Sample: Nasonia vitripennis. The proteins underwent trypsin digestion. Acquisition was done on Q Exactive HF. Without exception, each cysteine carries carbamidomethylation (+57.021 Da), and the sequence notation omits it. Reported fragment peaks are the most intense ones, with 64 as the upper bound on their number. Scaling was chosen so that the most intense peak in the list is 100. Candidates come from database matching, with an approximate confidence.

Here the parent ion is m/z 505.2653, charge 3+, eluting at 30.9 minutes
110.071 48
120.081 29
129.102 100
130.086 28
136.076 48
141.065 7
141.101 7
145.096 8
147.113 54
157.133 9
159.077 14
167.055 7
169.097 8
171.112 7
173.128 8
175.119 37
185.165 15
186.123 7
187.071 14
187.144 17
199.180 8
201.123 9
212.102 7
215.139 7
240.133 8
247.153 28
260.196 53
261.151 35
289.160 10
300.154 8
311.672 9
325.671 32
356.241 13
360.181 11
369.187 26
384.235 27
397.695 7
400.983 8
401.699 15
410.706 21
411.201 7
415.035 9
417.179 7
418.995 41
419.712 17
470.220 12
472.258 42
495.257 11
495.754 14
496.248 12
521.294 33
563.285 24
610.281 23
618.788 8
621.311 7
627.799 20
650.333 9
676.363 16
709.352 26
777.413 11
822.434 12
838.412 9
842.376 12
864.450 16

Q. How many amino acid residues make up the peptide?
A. 13 residues.

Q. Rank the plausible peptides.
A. RNLHESTLGMDLK
Match confidence: 99%
Alternative assignments: none

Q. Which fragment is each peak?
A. 110.071 Imm-H, 129.102 y1-H2O, 130.086 y1-NH3, 147.113 y1, 171.112 internal-LG, 187.144 internal-TL-CO, 215.139 internal-TL, 260.196 y2, 261.151 b4 2+, 325.671 b5 2+, 356.241 a3, 360.181 b6-H2O 2+, 369.187 b6 2+, 384.235 b3, 410.706 b7-H2O 2+, 411.201 b7-NH3 2+, 417.179 internal-LGMD, 419.712 b7 2+, 495.754 b9-H2O 2+, 496.248 b9-NH3 2+, 521.294 b4, 563.285 y5, 618.788 b11-H2O 2+, 627.799 b11 2+, 650.333 b5, 676.363 y6, 777.413 y7, 838.412 b7, 864.450 y8

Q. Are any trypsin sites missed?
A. Yes, 1; the enzyme did not cut after R1.

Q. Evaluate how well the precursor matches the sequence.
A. The theoretical value, m/z 505.2646, yields a relative error of +1.5 ppm.

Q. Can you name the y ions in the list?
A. y1, y2, y5, y6, y7 and y8.

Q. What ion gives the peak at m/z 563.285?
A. Peak at m/z 563.285, assigned y5: the last 5 residues (GMDLK), charge 1+.